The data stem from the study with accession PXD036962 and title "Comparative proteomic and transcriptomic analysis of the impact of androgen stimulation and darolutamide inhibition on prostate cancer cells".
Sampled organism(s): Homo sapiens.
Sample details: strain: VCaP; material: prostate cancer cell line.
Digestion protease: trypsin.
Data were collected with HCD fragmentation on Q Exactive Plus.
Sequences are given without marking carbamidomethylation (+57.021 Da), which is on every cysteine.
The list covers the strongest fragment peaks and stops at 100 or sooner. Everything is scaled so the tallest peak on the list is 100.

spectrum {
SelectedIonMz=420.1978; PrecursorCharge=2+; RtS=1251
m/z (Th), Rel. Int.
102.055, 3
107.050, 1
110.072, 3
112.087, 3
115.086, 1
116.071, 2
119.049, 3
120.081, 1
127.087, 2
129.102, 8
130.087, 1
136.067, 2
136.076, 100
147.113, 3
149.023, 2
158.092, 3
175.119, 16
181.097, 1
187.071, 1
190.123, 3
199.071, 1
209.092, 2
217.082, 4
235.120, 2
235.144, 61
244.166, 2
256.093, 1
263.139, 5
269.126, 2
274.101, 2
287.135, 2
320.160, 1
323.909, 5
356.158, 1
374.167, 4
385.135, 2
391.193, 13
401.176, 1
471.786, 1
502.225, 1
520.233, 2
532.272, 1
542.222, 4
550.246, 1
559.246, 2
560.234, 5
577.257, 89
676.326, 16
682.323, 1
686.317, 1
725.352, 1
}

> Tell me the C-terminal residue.
The residue is arginine (R).

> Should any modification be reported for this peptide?
Modifications to report: none.

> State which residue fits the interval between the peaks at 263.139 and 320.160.
The match is glycine (G): gap 57.021, residue mass 57.021.

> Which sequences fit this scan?
YVGESER (prob. 0.99)

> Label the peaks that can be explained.
175.119 is y1; 391.193 is y3; 520.233 is y4; 577.257 is y5; 676.326 is y6; 263.139 is b2; 320.160 is b3; 158.092 is y1-NH3; 287.135 is y2-NH3; 374.167 is y3-NH3; 502.225 is y4-H2O; 559.246 is y5-H2O; 560.234 is y5-NH3; 235.144 is a2; 187.071 is int(GE); 199.071 is int(ES-H2O); 217.082 is int(ES); 256.093 is int(GES-H2O); 274.101 is int(GES); 102.055 is imm. E; 112.087 is imm. R-NH3; 136.076 is imm. Y

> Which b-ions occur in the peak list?
b2 and b3.

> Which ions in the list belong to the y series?
y1, y3, y4, y5 and y6.